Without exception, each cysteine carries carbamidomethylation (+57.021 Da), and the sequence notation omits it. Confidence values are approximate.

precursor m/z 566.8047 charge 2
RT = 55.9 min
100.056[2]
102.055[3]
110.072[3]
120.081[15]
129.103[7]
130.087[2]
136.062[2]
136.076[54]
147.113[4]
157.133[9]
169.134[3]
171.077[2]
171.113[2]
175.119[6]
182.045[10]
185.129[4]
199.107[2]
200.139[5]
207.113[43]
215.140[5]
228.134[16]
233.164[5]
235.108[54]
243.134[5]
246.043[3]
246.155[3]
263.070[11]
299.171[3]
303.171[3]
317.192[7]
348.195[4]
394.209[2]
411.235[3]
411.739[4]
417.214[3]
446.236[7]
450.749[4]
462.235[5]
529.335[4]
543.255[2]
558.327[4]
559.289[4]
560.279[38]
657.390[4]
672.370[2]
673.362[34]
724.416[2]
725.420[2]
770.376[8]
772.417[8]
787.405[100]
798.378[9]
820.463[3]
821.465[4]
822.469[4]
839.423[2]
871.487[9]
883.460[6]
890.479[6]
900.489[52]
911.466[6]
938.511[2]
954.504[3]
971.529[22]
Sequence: LEAFNPAGSVK
Confidence: high, 90%
PTMs: none | Formula: C51H81N13O16 | Mass error: +2.1 ppm | Share of listed intensity explained: 8% | Cleavages seen: 4 of 10 | Observed mass: 1131.595 Da | Order not shown by the fragments: L1-E2, A3-F4, P6-V10
Annotation:
100.056[2] none
102.055[3] immonium E
110.072[3] none
120.081[15] immonium F
129.103[7] y1-H2O
130.087[2] y1-NH3
136.062[2] none
136.076[54] none
147.113[4] y1
157.133[9] none
169.134[3] none
171.077[2] none
171.113[2] none
175.119[6] none
182.045[10] none
185.129[4] none
199.107[2] none
200.139[5] none
207.113[43] none
215.140[5] a2
228.134[16] none
233.164[5] none
235.108[54] none
243.134[5] b2
246.043[3] none
246.155[3] none
263.070[11] none
299.171[3] none
303.171[3] none
317.192[7] none
348.195[4] none
394.209[2] none
411.235[3] none
411.739[4] none
417.214[3] none
446.236[7] none
450.749[4] none
462.235[5] none
529.335[4] none
543.255[2] none
558.327[4] y6
559.289[4] none
560.279[38] none
657.390[4] none
672.370[2] y7
673.362[34] none
724.416[2] none
725.420[2] none
770.376[8] none
772.417[8] none
787.405[100] none
798.378[9] none
820.463[3] none
821.465[4] none
822.469[4] none
839.423[2] none
871.487[9] none
883.460[6] none
890.479[6] y9
900.489[52] none
911.466[6] none
938.511[2] none
954.504[3] none
971.529[22] none
Likely also present: YAINLNEAAR (2+), giving y1 175.12, b2 235.11, y2 246.16, y3 317.19, b3 348.20, y4 446.24, b4 462.24, y5 560.28, y6 673.36, y7 787.41, y8 900.49, y9 971.53

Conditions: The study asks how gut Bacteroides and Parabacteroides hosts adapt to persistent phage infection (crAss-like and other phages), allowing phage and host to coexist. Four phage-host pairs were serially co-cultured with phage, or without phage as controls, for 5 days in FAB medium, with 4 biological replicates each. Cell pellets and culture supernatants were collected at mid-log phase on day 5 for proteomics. Enzyme used for proteolysis: trypsin. The peptide ions were fragmented by HCD; the mass spectrometer was Orbitrap Exploris 480.